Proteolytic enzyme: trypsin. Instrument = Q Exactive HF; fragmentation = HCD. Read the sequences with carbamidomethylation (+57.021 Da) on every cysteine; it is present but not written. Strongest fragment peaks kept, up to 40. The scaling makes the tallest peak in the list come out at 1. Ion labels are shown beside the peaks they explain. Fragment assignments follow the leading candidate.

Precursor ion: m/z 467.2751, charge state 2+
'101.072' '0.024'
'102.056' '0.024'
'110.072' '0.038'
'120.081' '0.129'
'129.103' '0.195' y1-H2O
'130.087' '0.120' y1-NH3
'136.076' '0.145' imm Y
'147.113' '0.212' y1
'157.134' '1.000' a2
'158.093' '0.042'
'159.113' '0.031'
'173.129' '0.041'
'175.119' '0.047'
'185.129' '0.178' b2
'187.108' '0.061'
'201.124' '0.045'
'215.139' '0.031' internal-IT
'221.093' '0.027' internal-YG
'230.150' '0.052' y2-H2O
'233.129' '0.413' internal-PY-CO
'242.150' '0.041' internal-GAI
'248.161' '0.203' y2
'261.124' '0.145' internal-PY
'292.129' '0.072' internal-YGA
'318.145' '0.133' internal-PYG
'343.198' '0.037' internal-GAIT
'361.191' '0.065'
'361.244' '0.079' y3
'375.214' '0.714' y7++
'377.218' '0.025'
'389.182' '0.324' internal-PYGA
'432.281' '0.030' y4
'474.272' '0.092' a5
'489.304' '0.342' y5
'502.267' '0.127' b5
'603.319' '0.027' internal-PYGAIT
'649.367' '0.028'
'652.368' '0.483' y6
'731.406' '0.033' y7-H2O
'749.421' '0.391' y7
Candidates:
1) AIPYGAITK, 99%
Modified residues: none
Elemental formula: C44H72N10O12
Theoretical neutral mass: 932.5331 Da
Mass error: +2.7 ppm
Bond coverage: 7 of 8
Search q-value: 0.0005
Residues the ladder does not order: A1-I2